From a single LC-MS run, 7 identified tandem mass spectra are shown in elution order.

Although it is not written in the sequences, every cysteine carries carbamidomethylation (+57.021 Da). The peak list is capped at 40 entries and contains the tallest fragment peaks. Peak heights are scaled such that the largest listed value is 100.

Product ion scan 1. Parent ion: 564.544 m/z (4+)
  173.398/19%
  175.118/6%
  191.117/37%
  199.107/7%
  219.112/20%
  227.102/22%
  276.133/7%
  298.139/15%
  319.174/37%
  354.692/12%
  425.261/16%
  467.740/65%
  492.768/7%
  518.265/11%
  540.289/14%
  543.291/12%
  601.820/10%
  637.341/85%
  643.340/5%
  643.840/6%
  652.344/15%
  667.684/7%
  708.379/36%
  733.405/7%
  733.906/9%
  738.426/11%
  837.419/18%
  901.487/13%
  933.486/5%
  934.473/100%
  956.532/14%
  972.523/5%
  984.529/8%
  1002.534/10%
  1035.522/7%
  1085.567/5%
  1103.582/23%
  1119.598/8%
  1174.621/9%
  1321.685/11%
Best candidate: FAGLNRPSIYTTPEAPDLHR - very high
What each peak is: 175.12 y1, 191.12 a2, 199.11 internal TP, 219.11 b2, 227.10 internal PE, 276.13 b3, 298.14 internal PEA, 319.17 y5 2+, 354.69 y6 2+, 425.26 y3, 467.74 y8 2+, 518.27 y9 2+, 540.29 y4, 601.82 b11-H2O 2+, 637.34 y5, 652.34 b12-H2O 2+, 708.38 y6, 837.42 y7, 934.47 y8, 956.53 b9, 1035.52 y9, 1119.60 b10, 1321.69 b12

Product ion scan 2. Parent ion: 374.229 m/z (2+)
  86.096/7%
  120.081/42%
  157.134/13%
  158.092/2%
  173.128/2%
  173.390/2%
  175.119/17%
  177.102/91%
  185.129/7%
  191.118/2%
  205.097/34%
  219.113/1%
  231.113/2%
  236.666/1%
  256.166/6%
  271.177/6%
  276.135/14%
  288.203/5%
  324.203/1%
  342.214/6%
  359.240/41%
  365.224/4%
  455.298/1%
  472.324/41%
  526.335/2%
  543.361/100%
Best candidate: GFAIAIR - very high
What each peak is: 86.10 immonium L/I, 120.08 immonium F, 157.13 internal AI-CO, 158.09 y1-NH3, 175.12 y1, 177.10 a2, 185.13 internal AI, 191.12 internal FA-CO, 205.10 b2, 219.11 internal FA, 236.67 y4 2+, 256.17 internal AIA, 271.18 y2-NH3, 276.14 b3, 288.20 y2, 342.21 y3-NH3, 359.24 y3, 365.22 prec-H2O 2+, 455.30 y4-NH3, 472.32 y4, 526.34 y5-NH3, 543.36 y5

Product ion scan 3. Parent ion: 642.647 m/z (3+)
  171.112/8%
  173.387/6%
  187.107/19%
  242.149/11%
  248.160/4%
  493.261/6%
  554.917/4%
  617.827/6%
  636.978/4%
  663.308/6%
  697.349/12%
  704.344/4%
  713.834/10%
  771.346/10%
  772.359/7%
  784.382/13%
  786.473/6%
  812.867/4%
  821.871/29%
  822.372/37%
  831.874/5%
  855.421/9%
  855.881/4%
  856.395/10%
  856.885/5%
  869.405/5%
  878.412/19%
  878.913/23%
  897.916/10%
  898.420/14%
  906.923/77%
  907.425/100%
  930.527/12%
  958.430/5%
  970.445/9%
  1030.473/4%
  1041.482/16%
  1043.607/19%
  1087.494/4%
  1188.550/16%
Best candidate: IGLTDTHFADASGFSSATK - very high
What each peak is: 171.11 b2, 248.16 y2, 493.26 y5, 663.31 y13 2+, 697.35 y7, 713.83 y14 2+, 771.35 y15 2+, 784.38 y8, 812.87 y16-H2O 2+, 821.87 y16 2+, 822.37 y16 2+ 13C, 855.42 y9, 869.41 y17-H2O 2+, 878.41 y17 2+, 878.91 y17 2+ 13C, 897.92 y18-H2O 2+, 898.42 y18-H2O 2+ 13C, 906.92 y18 2+, 907.43 y18 2+ 13C, 970.45 y10, 1041.48 y11, 1188.55 y12

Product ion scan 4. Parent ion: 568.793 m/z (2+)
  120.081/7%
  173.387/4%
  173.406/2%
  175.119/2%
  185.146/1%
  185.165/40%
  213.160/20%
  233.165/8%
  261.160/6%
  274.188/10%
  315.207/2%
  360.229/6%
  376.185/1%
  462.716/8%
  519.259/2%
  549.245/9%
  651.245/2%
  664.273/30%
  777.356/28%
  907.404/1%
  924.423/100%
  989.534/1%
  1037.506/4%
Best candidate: VIFLDCDVR - very high
What each peak is: 120.08 immonium F, 175.12 y1, 185.17 a2, 213.16 b2, 233.17 internal IF-CO, 261.16 internal IF, 274.19 y2, 360.23 b3, 376.19 internal FLD, 462.72 y7 2+, 519.26 y8 2+, 549.25 y4, 664.27 y5, 777.36 y6, 907.40 y7-NH3, 924.42 y7, 1037.51 y8

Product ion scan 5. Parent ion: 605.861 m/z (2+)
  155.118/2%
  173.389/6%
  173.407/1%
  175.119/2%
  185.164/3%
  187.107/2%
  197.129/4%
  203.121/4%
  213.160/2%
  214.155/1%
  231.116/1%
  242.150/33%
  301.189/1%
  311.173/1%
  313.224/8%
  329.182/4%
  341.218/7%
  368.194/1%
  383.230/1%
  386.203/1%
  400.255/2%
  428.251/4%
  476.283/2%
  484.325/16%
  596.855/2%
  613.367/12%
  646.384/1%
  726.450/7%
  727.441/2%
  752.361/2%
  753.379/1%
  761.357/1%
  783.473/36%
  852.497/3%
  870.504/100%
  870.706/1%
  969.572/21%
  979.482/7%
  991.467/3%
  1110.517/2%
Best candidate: GALVSGLEPLVR - very high
What each peak is: 175.12 y1, 185.16 internal LV-CO, 187.11 internal VS, 213.16 internal LV, 214.16 a3, 242.15 b3, 313.22 a4, 341.22 b4, 400.26 a5, 428.25 b5, 476.28 y9-H2O 2+, 484.33 y4, 596.86 prec-H2O 2+, 613.37 y5, 726.45 y6, 783.47 y7, 852.50 y8-H2O, 870.50 y8, 969.57 y9
Further peaks fit a co-eluting peptide: VMNLDRFDLS [z=2] - 231.12 b2, 752.36 y6, 979.48 y8, 991.47 b8, 1110.52 y9

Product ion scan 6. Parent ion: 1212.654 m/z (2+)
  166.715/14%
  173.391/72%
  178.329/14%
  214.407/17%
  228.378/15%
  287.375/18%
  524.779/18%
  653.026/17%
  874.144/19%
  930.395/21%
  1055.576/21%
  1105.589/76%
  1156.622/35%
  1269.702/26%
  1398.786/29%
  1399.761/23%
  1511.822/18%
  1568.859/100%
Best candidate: LTPGESATVGLEITNASPVIDAIR - high
What each peak is: 1055.58 y10, 1105.59 y22 2+, 1156.62 y11, 1269.70 y12, 1398.79 y13, 1511.82 y14, 1568.86 y15

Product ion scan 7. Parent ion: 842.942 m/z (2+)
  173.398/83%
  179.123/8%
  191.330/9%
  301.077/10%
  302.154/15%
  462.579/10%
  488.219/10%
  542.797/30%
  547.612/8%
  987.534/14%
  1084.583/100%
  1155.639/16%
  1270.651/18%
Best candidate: MAVLDAPPGMSVQQIK - high
What each peak is: 302.15 b3, 542.80 y10 2+, 987.53 y9, 1084.58 y10, 1155.64 y11, 1270.65 y12

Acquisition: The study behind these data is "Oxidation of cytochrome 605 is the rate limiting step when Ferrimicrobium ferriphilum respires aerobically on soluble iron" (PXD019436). Sample: Ferrimicrobium acidiphilum DSM 19497. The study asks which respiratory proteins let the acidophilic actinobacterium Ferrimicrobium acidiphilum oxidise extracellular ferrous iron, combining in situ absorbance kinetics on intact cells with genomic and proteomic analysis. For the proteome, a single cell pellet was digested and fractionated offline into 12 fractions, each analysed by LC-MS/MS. Experimental condition: run type: fraction series; strain: DSM 19497; material: cells; fraction: basic reverse phase fraction 11. The protease used was trypsin. Instrument: Orbitrap Fusion; fragmentation: HCD.